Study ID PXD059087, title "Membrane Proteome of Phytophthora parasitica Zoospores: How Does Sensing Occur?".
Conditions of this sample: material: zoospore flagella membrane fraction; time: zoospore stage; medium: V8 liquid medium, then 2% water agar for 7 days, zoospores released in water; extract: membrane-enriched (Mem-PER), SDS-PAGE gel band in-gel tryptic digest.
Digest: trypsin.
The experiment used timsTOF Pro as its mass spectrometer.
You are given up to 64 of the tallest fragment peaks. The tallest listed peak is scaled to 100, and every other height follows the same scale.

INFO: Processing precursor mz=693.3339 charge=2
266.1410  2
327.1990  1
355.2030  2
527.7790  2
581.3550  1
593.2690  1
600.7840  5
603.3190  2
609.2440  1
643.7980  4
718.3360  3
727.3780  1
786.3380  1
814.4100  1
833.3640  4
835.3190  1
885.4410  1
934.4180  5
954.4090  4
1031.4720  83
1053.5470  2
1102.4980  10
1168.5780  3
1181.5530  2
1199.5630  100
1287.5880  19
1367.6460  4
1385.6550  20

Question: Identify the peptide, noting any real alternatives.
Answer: VSPAPTDDELDAR (confident, 99%)

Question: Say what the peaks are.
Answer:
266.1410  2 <?>
327.1990  1 <?>
355.2030  2 <b4>
527.7790  2 <?>
581.3550  1 <?>
593.2690  1 <?>
600.7840  5 <?>
603.3190  2 <y5>
609.2440  1 <?>
643.7980  4 <y12^2>
718.3360  3 <y6>
727.3780  1 <?>
786.3380  1 <?>
814.4100  1 <?>
833.3640  4 <y7>
835.3190  1 <?>
885.4410  1 <?>
934.4180  5 <y8>
954.4090  4 <?>
1031.4720  83 <y9>
1053.5470  2 <?>
1102.4980  10 <y10>
1168.5780  3 <?>
1181.5530  2 <y11-H2O>
1199.5630  100 <y11>
1287.5880  19 <?>
1367.6460  4 <?>
1385.6550  20 <?>

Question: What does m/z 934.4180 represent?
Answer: Peak at m/z 934.4180, assigned y8: the last 8 residues (TDDELDAR), charge 1+.

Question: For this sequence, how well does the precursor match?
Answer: The theoretical value, m/z 693.3308, yields a relative error of +4.5 ppm.

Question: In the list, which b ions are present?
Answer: b4.